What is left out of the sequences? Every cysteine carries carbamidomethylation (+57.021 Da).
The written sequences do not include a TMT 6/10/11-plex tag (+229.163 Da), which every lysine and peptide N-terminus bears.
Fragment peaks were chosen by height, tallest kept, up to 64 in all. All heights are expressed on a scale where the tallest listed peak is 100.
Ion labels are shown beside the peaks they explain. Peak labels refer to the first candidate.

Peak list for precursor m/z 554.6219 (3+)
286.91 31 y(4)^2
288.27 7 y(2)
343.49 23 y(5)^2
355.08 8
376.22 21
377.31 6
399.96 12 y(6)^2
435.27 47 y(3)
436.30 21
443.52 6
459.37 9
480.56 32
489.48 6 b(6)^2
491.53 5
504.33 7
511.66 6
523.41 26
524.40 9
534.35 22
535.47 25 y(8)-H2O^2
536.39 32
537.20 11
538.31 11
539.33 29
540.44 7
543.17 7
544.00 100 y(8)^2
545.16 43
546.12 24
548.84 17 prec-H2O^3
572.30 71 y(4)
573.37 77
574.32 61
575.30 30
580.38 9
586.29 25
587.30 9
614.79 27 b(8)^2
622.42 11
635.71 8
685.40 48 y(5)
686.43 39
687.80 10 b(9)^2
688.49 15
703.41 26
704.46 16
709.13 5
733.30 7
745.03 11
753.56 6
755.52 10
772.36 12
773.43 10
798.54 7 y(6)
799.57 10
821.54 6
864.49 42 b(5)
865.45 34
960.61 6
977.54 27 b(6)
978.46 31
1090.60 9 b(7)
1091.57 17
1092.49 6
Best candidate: TQ(deam)DECILHFLR
Confidence: 0.80
Neutral mass: 1660.844 Da

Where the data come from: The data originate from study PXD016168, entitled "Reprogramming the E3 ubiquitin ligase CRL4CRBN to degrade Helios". In terms of species, the sample is from Homo sapiens. Sample conditions: run type: fraction series; strain: Jurkat; material: cells; health: T-cell acute lymphoblastic leukemia cell line; time: 4 hours; tmt channels: vehicle (DMSO) x3, ALV1 1 µM, ALV2 1 µM; fraction: 24. The digestion used trypsin. For these measurements the instrument was Orbitrap Fusion Lumos and fragmentation was done by CID. Fragment m/z values are accurate only to about 0.5.